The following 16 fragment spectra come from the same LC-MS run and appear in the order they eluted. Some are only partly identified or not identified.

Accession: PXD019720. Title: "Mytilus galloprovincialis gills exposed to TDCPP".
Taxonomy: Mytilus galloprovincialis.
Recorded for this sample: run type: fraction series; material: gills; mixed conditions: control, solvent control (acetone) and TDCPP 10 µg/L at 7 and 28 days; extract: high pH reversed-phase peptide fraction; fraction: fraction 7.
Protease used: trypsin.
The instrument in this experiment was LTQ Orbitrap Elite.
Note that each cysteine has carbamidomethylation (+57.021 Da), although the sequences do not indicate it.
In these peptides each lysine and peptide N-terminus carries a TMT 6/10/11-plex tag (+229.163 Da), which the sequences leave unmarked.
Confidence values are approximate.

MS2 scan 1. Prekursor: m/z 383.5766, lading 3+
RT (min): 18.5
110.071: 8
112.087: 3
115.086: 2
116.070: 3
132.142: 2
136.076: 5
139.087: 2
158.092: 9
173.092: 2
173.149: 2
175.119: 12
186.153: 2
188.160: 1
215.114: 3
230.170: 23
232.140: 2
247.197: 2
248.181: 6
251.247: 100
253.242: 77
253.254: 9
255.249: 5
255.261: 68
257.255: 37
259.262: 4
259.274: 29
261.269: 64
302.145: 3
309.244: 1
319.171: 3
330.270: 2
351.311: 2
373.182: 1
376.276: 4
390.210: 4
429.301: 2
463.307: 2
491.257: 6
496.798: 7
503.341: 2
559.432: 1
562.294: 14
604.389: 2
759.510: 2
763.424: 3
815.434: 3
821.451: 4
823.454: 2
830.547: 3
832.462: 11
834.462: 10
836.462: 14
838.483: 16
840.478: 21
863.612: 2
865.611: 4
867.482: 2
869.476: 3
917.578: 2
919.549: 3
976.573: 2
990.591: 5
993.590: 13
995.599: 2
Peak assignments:
- 230.170: cleaved tag
- 562.294: y6+
- 175.119: y1+
- 158.092: y1-NH3+
- 491.257: y5+
- 390.210: y4+
- 215.114: y2-NH3+
- 112.087: imm(R-NH3)
- 302.145: y3-NH3+
- 830.547: b4+
- 319.171: y3+
- 759.510: b3+
- 917.578: b5+
- 232.140: y2+
- 559.432: a1+
- 373.182: y4-NH3+
Peptide candidates:
1. KATASGR	90%

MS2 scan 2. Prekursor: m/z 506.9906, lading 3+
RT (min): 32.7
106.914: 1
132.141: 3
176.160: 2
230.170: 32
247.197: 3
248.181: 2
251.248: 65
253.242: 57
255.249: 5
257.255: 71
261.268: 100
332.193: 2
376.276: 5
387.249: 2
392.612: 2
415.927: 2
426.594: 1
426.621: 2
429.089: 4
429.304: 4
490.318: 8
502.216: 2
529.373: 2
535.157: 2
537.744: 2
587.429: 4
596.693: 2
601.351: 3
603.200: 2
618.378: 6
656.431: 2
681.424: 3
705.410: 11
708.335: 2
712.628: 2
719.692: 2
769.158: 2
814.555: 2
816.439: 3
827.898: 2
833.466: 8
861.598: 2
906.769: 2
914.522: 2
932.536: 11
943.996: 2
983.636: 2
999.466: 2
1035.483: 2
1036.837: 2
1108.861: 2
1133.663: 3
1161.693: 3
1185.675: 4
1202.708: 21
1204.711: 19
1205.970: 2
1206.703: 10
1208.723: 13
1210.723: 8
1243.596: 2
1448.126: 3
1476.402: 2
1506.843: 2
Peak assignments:
- 230.170: cleaved tag
- 705.410: y4+
- 932.536: y6+
- 833.466: y5+
- 490.318: y2+
- 618.378: y3+
- 376.276: y1+
- 587.429: b1+
- 816.439: y5-NH3+
- 601.351: y3-NH3+
- 914.522: y6-H2O+
- 814.555: b3+
Peptide candidates:
1. KVQSQNK	90%

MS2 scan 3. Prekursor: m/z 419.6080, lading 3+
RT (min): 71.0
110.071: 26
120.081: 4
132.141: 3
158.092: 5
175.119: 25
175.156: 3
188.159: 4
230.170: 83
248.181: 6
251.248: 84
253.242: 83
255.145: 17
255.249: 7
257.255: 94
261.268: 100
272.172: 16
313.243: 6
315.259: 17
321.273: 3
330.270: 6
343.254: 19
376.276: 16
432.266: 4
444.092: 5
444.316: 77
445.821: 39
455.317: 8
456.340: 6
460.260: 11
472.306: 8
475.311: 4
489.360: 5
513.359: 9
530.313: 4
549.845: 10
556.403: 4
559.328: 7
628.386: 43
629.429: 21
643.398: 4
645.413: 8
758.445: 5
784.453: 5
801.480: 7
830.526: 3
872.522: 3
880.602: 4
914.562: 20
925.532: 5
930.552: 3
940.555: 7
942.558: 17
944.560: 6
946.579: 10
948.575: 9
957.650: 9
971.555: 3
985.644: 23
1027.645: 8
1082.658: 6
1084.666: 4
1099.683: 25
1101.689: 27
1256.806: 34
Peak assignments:
- 230.170: cleaved tag
- 628.386: b4+
- 1256.806: precursor+
- 175.119: y1+
- 985.644: b5+
- 629.429: y3+
- 914.562: y6+
- 343.254: b1+
- 315.259: a1+
- 255.145: y2-NH3+
- 272.172: y2+
- 513.359: b3+
- 957.650: a5+
- 801.480: y5+
- 456.340: b2+
- 158.092: y1-NH3+
- 784.453: y5-NH3+
- 643.398: int(LGDK)
- 530.313: int(GDK)
Peptide candidates:
1. ILGDKPR	99%

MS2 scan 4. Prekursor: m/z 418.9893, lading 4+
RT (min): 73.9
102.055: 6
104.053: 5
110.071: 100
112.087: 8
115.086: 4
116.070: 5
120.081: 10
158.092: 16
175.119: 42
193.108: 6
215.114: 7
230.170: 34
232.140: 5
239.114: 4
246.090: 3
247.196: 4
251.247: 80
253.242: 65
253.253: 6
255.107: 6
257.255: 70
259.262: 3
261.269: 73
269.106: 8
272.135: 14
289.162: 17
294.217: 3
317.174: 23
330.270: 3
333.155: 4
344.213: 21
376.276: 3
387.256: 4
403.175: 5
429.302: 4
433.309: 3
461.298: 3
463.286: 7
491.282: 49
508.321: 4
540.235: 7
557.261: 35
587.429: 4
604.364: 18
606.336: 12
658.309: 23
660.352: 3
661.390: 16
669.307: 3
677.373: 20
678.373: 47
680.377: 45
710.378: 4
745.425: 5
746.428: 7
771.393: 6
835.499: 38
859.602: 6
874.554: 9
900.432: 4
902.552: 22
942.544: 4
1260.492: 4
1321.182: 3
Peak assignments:
- 110.071: imm(H)
- 175.119: y1+
- 557.261: y4+
- 230.170: cleaved tag
- 658.309: y5+
- 902.552: b3+
- 289.162: y2+
- 158.092: y1-NH3+
- 272.135: y2-NH3+
- 874.554: a3+
- 112.087: imm(R-NH3)
- 540.235: y4-NH3+
- 102.055: imm(E)
- 771.393: y6+
- 104.053: imm(M)
- 403.175: y3-NH3+
- 900.432: y7+
- 387.256: b2++
- 508.321: b4++
- 587.429: b1+
- 294.217: b1++
Peptide candidates:
1. KWELTHMNR	99%

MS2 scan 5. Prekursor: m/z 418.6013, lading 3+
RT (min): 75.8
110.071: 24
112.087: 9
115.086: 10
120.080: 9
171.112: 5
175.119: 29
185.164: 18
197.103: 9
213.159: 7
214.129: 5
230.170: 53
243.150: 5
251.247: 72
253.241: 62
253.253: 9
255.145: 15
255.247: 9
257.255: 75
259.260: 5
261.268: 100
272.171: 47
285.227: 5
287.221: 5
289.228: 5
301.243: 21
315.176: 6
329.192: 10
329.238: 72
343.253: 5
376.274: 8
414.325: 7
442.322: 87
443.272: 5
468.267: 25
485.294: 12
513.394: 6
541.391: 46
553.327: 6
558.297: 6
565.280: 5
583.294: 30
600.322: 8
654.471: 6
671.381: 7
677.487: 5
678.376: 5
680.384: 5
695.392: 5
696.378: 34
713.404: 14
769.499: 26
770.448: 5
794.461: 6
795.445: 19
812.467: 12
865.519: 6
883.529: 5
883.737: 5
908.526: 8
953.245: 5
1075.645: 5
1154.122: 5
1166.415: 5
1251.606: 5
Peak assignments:
- 442.322: b2+
- 329.238: b1+
- 230.170: cleaved tag
- 272.171: y2+
- 541.391: b3+
- 696.378: y6-NH3+
- 583.294: y5-NH3+
- 175.119: y1+
- 769.499: b5+
- 468.267: y4-NH3+
- 301.243: a1+
- 795.445: y7-NH3+
- 185.164: int(IV-CO)
- 255.145: y2-NH3+
- 713.404: y6+
- 812.467: y7+
- 485.294: y4+
- 112.087: imm(R-NH3)
- 908.526: y8-NH3+
- 600.322: y5+
- 414.325: a2+
- 213.159: int(IV)
- 794.461: y7-H2O+
- 654.471: b4+
- 513.394: a3+
- 243.150: y4++
- 214.129: int(GR)
- 695.392: y6-H2O+
Peptide candidates:
1. VIVIDGRPR	99%

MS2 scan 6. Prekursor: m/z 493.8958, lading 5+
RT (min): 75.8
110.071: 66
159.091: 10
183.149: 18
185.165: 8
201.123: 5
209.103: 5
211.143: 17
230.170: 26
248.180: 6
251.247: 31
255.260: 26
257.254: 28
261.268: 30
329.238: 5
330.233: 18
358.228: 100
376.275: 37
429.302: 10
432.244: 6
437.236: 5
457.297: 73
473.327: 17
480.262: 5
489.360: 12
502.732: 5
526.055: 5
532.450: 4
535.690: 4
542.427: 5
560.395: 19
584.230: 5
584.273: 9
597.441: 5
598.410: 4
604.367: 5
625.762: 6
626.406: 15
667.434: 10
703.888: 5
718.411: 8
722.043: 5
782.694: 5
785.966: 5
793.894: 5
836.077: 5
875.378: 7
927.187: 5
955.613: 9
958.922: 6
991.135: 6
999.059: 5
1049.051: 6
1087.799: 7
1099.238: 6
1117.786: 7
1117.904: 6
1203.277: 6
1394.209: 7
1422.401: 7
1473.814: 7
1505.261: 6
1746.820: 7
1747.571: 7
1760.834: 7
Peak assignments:
- 358.228: b1+
- 457.297: b2+
- 110.071: imm(H)
- 376.275: y1+
- 230.170: cleaved tag
- 560.395: y3+
- 330.233: y4++
- 183.149: int(PL-CO)
- 211.143: int(PL)
- 489.360: y2+
- 667.434: b4+
- 429.302: a2+
- 955.613: y7+
- 209.103: int(AH)
- 785.966: y12++
Peptide candidates:
1. QVPLVEAHHNRPQAVALK	99%

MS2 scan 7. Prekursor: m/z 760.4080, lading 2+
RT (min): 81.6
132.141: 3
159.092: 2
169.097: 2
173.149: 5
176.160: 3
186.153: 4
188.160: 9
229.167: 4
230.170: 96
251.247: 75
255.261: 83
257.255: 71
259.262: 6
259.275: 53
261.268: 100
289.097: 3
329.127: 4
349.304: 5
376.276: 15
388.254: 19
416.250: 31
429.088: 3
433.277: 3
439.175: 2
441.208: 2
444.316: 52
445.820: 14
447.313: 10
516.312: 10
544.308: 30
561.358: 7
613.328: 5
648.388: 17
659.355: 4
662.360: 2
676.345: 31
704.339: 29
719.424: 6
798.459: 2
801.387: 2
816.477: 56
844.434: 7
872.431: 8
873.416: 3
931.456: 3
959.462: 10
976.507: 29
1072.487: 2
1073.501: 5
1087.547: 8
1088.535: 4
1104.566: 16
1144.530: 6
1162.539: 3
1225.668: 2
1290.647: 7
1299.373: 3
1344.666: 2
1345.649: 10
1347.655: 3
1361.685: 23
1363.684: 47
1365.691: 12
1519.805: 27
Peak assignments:
- 230.170: cleaved tag
- 816.477: y6+
- 416.250: b1+
- 676.345: a3+
- 544.308: b2+
- 976.507: y7+
- 704.339: b3+
- 1519.805: precursor+
- 388.254: a1+
- 648.388: y4+
- 1104.566: y8+
- 376.276: y1+
- 516.312: a2+
- 447.313: y2+
- 959.462: b6+
- 1087.547: y8-NH3+
- 872.431: b5+
- 844.434: a5+
- 561.358: y3+
- 719.424: y5+
- 1144.530: b8+
- 1073.501: b7+
- 329.127: int(CPA)
- 441.208: int(PASNA)
- 159.092: imm(W)
- 801.387: b4+
Peptide candidates:
1. WQCPASNAK	99%

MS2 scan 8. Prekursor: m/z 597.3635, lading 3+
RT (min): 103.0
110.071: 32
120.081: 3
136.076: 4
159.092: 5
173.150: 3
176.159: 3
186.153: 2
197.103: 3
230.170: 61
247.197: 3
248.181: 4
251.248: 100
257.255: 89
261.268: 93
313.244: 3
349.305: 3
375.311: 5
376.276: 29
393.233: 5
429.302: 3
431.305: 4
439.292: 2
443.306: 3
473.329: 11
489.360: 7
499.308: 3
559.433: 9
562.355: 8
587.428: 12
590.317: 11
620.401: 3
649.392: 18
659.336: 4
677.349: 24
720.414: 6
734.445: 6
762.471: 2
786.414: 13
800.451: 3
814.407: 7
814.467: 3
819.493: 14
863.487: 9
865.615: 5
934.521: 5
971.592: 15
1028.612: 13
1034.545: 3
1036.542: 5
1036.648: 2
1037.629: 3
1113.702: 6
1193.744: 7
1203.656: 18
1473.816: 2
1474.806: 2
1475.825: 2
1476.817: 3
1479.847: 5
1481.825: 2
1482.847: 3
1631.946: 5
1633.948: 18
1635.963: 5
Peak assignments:
- 230.170: cleaved tag
- 376.276: y1+
- 649.392: y3+
- 1203.656: y9+
- 971.592: b5+
- 819.493: y5+
- 1028.612: b6+
- 587.428: b1+
- 559.433: a1+
- 562.355: y2+
- 159.092: imm(W)
- 934.521: y6+
- 762.471: y4+
Peptide candidates:
1. KPTADGISWK	99%

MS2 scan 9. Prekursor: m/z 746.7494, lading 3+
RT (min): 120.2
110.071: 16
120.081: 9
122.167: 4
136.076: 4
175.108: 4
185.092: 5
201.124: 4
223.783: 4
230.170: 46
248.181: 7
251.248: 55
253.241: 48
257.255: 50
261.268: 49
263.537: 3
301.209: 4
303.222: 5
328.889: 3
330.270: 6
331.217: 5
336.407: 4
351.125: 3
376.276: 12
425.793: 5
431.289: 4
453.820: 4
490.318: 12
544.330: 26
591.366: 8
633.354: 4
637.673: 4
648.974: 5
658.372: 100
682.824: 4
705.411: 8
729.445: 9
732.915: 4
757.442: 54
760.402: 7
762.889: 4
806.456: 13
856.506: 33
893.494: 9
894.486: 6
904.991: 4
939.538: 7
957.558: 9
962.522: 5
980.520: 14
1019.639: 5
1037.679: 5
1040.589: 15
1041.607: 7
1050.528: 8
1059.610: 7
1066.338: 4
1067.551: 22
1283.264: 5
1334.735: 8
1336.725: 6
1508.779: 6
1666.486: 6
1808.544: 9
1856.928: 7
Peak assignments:
- 658.372: b4+
- 757.442: b5+
- 230.170: cleaved tag
- 856.506: b6+
- 544.330: b3+
- 1067.551: y8+
- 1040.589: b8-H2O+
- 980.520: y7+
- 806.456: y5+
- 376.276: y1+
- 490.318: y2+
- 729.445: a5+
- 957.558: b7+
- 893.494: y6+
- 1050.528: y8-NH3+
- 591.366: y3+
- 705.411: y4+
- 939.538: b7-H2O+
- 331.217: b1+
- 303.222: a1+
- 904.991: y15++
- 201.124: int(VT)
Peptide candidates:
1. TVNNVVTTISSSTNTNK	99%

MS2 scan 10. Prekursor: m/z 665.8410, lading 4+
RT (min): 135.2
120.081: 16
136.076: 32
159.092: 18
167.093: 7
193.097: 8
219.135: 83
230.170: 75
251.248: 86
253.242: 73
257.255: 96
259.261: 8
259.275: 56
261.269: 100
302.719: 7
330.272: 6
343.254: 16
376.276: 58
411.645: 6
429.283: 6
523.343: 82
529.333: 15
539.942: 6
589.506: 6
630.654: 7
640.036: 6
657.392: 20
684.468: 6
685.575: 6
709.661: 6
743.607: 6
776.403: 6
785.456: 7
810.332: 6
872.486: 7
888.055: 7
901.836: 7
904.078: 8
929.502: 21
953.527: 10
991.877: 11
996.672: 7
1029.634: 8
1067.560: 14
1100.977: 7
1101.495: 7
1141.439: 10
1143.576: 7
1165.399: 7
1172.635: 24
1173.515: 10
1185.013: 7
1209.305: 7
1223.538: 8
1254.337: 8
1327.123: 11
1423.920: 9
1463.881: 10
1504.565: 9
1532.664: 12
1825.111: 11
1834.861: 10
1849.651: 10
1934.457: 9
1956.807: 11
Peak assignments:
- 523.343: y2+
- 230.170: cleaved tag
- 376.276: y1+
- 136.076: imm(Y)
- 929.502: b6+
- 657.392: b3+
- 159.092: imm(W)
- 343.254: b1+
- 120.081: imm(F)
- 529.333: b2+
- 1143.576: y7+
- 785.456: b4+
- 872.486: b5+
Peptide candidates:
1. LWQQSGHWQHYDDNIFK	99%

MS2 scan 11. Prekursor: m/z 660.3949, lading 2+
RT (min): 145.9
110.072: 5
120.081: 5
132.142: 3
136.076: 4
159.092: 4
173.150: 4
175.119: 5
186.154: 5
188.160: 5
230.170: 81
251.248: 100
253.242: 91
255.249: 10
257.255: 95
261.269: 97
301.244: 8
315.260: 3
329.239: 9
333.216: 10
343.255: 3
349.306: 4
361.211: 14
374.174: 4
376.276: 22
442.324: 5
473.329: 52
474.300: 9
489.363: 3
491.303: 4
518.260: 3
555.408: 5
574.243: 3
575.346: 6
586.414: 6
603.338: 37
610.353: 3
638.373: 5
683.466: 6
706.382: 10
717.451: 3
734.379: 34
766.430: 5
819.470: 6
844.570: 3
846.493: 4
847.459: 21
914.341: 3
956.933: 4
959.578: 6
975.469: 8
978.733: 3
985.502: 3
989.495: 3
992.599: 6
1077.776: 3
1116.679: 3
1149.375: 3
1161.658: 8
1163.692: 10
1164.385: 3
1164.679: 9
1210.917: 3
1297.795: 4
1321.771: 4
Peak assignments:
- 230.170: cleaved tag
- 473.329: y2+
- 603.338: b3+
- 734.379: b4+
- 376.276: y1+
- 847.459: b5+
- 361.211: b1+
- 706.382: a4+
- 333.216: a1+
- 474.300: b2+
- 959.578: y6+
- 575.346: a3+
- 586.414: y3+
- 819.470: a5+
- 846.493: y5+
- 374.174: int(LEM)
- 717.451: y4+
Peptide candidates:
1. MLEMLPK	99%

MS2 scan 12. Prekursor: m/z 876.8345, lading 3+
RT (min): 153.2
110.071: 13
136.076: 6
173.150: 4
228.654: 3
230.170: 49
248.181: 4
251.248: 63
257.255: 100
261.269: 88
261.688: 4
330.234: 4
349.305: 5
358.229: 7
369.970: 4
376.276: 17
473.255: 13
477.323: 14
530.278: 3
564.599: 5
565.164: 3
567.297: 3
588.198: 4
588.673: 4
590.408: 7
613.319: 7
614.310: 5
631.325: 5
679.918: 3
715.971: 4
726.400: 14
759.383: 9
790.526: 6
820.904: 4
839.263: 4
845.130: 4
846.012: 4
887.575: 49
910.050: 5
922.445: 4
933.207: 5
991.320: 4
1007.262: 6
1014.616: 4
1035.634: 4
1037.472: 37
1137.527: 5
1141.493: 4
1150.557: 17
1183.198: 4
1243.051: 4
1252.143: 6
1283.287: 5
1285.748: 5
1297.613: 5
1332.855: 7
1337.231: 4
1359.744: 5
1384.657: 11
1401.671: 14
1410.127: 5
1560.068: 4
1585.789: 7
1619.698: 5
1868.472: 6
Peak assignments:
- 887.575: y6+
- 230.170: cleaved tag
- 1037.472: b7+
- 1150.557: b8+
- 376.276: y1+
- 477.323: y2+
- 473.255: b2+
- 1384.657: b10+
- 759.383: b5+
- 613.319: b4-H2O+
- 358.229: b1+
- 590.408: y3+
- 790.526: y5+
- 136.076: imm(Y)
- 631.325: b4+
- 330.234: a1+
- 922.445: b6+
- 530.278: b3+
Peptide candidates:
1. QDGTQYDIFSKPSLITK	99%

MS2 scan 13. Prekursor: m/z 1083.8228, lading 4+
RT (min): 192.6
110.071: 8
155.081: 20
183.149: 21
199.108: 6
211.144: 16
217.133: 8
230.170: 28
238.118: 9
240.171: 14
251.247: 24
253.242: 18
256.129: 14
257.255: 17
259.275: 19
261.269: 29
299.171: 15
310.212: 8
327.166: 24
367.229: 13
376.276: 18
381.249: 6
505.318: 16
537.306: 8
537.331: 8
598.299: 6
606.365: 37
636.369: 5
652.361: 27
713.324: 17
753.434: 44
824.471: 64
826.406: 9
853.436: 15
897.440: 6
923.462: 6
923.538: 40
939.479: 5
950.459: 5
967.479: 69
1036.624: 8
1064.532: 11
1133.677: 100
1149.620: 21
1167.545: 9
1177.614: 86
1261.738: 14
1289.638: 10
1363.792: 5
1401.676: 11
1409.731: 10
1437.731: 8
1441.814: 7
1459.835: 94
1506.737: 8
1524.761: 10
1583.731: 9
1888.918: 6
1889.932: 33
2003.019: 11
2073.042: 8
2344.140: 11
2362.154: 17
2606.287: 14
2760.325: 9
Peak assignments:
- 1133.677: y8+
- 1459.835: y12+
- 1177.614: b9+
- 967.479: b7+
- 824.471: y5+
- 753.434: y4+
- 923.538: y6+
- 606.365: y3+
- 1889.932: b15+
- 230.170: cleaved tag
- 652.361: b4+
- 327.166: int(PTGA)
- 1149.620: a9+
- 183.149: int(PL-CO)
- 155.081: int(GP)
- 376.276: y1+
- 713.324: int(PYSHLD)
- 2362.154: b21+
- 505.318: y2+
- 211.144: int(PL)
- 853.436: b6+
- 256.129: int(PTG)
- 2606.287: b23+
- 1261.738: y10+
- 367.229: b1+
- 1064.532: b8+
- 2344.140: b21-H2O+
- 2003.019: b16+
- 1524.761: b12+
- 1409.731: a11+
- 238.118: int(PTG-H2O)
- 537.331: b3+
- 110.071: imm(H)
- 310.212: int(PIV)
- 1437.731: b11+
- 537.306: int(PTGAPI)
- 1036.624: y7+
- 1441.814: y12-H2O+
- 381.249: int(APIV)
- 199.108: int(PT)
- 598.299: int(PYSHL)
- 950.459: b7-NH3+
- 939.479: a7+
Peptide candidates:
1. HGIDSNNPLPYSHLDIAGSSGPFPGIPTGAPIVAFTEK	99%

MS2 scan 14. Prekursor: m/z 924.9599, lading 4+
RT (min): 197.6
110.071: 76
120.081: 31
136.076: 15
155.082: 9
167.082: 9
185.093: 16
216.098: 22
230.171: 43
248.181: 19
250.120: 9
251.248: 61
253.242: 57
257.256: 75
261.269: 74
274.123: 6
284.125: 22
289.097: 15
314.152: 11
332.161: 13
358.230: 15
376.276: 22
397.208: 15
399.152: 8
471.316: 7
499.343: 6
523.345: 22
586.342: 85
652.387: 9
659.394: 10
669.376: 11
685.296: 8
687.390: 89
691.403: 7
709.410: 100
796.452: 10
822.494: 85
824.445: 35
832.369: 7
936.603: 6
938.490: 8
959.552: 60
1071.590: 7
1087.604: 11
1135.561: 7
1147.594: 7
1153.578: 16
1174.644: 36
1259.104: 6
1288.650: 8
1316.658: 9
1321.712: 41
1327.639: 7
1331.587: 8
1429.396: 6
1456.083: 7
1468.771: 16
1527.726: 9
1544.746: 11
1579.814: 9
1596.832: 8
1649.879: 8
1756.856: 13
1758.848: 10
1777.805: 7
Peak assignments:
- 709.410: y4+
- 687.390: b4+
- 586.342: b3+
- 822.494: y5+
- 110.071: imm(H)
- 959.552: y6+
- 230.171: cleaved tag
- 1321.712: y9+
- 1174.644: y8+
- 824.445: b5+
- 120.081: imm(F)
- 284.125: int(PGE)
- 376.276: y1+
- 523.345: y2+
- 216.098: int(NT)
- 1153.578: b8+
- 1468.771: y10+
- 358.230: b1+
- 136.076: imm(Y)
- 397.208: int(PGEL)
- 289.097: int(CQ)
- 1756.856: y12+
- 1544.746: b11+
- 669.376: b4-H2O+
- 1087.604: y7+
- 796.452: a5+
- 659.394: a4+
- 1579.814: y11-NH3+
- 155.082: int(PG)
- 1527.726: b11-NH3+
- 1316.658: b9+
- 652.387: y3+
- 938.490: b6+
- 1288.650: a9+
- 685.296: int(PGELCQ)
- 399.152: int(DPGE)
- 1596.832: y11+
- 691.403: y4-H2O+
- 471.316: b2+
- 1135.561: b8-H2O+
- 274.123: int(LC)
Peptide candidates:
1. QIDTHNTNYIDPGELCQFFSQHLGEFK	99%

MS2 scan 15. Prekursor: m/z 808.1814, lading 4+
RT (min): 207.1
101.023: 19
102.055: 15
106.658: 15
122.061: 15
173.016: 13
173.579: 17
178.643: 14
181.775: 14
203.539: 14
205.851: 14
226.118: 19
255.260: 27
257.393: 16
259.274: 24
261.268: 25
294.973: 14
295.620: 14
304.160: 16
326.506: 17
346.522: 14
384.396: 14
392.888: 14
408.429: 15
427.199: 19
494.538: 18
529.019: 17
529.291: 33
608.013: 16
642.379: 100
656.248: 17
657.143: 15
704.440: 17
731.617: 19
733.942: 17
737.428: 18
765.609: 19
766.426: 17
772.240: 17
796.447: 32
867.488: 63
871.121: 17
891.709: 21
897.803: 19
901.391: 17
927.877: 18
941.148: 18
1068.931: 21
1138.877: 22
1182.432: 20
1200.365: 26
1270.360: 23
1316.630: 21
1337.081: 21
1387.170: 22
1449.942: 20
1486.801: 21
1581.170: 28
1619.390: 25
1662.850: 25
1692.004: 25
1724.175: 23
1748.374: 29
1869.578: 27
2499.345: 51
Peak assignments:
- 642.379: b4+
- 867.488: b7+
- 529.291: b3+
- 796.447: b6+
- 1662.850: y14+
- 304.160: y2+
- 102.055: imm(E)
Peptide candidates:
1. ANNLPGAICSLVQGGADIGTLMAKDER	60%

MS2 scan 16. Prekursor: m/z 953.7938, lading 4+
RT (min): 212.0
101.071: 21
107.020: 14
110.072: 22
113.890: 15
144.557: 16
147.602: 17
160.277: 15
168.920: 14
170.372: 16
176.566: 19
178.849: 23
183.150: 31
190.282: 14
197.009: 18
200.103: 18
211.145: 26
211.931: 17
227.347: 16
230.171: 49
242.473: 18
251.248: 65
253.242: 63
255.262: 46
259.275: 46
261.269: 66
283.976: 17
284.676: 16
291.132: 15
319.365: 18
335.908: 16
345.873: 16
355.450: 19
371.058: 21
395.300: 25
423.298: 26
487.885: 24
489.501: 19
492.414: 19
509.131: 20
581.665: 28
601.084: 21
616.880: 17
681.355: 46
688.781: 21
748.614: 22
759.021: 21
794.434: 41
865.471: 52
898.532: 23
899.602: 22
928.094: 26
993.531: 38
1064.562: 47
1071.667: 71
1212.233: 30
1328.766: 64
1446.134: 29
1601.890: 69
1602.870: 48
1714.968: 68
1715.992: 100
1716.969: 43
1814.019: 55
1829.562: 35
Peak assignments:
- 1071.667: y7+
- 1601.890: y11+
- 1714.968: y12+
- 1328.766: y9+
- 1814.019: y13+
- 865.471: b6+
- 230.171: cleaved tag
- 1064.562: b8+
- 681.355: b4+
- 794.434: b5+
- 993.531: b7+
- 423.298: y5++
- 898.532: y13-H2O++
- 110.072: imm(H)
- 101.071: imm(Q)
- 200.103: int(AGA)
Peptide candidates:
1. HNAELAQAVVDAGAVPLLVLCIQEPELSLKR	90%